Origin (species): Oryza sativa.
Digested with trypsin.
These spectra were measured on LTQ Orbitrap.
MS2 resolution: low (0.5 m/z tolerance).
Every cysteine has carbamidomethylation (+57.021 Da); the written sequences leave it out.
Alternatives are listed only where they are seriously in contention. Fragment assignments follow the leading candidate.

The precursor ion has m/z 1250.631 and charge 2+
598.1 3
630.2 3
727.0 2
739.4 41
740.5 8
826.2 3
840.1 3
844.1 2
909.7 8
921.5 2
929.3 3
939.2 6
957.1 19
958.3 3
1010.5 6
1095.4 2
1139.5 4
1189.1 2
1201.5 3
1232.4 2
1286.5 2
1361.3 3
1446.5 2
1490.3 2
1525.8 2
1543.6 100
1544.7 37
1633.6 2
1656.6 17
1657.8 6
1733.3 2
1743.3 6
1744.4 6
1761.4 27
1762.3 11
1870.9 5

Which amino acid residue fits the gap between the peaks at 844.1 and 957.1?
The match is leucine or isoleucine (L/I): gap 113.0, residue mass 113.1.

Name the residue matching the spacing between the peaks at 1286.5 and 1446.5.
The step is 160.0; cysteine (C) with carbamidomethylation has residue mass 160.0 and matches it.

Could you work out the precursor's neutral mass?
First m/z − 1.00728, then × 2: 2499.247 Da.

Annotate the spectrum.
739.4 y6 | 909.7 y8 | 1010.5 y9 | 1139.5 y10 | 1286.5 y11 | 1446.5 y12 | 1543.6 y13 | 1656.6 y14 | 1870.9 y16 | 630.2 b5 | 844.1 b7 | 957.1 b8 | 1361.3 b11 | 1490.3 b12 | 1761.4 b15 | 1525.8 y13-18 | 826.2 b7-18 | 939.2 b8-18 | 929.3 a8 | 740.5 y6 13C | 958.3 b8 13C | 1544.7 y13 13C | 1657.8 y14 13C | 1762.3 b15 13C

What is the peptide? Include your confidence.
FYFGDDVLPCFETGIPLLLQR
Conf.: very strong
Other contenders: none found